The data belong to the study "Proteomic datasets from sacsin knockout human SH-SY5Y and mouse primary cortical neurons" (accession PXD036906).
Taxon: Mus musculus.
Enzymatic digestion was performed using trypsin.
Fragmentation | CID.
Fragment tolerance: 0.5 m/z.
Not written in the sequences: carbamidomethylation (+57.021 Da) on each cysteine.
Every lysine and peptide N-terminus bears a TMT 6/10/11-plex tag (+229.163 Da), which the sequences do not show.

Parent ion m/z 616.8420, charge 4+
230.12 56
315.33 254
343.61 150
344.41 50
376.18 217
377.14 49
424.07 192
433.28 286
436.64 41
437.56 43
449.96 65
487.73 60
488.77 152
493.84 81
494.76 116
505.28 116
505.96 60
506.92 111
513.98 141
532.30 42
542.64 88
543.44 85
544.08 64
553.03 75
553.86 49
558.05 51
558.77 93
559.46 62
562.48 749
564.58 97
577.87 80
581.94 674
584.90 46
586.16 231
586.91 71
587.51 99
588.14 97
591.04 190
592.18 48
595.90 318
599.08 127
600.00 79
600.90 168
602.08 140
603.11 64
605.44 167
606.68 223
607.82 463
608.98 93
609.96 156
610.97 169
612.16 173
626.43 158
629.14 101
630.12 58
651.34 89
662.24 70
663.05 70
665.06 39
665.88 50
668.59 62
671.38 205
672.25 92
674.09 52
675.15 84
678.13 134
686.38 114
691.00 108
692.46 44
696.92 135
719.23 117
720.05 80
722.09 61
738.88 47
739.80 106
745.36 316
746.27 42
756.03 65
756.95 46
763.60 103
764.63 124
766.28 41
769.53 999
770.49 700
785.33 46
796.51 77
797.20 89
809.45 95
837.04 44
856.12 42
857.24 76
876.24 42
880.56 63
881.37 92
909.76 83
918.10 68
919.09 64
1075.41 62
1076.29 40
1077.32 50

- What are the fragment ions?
  562.48: y10 2+
433.28: y2
315.33: y4 2+
586.16: b4
376.18: y1
671.38: b11 2+
626.43: y11 2+
686.38: y5
691.00: y12 2+
797.20: b14 2+ or b6
377.14: y1 isotope
785.33: y6
532.30: y3

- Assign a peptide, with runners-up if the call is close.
  AATLPNTEGEQPGPSVGPVGK
Estimated confidence: secure
Lower-ranked matches: none close

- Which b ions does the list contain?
  b4 and b11.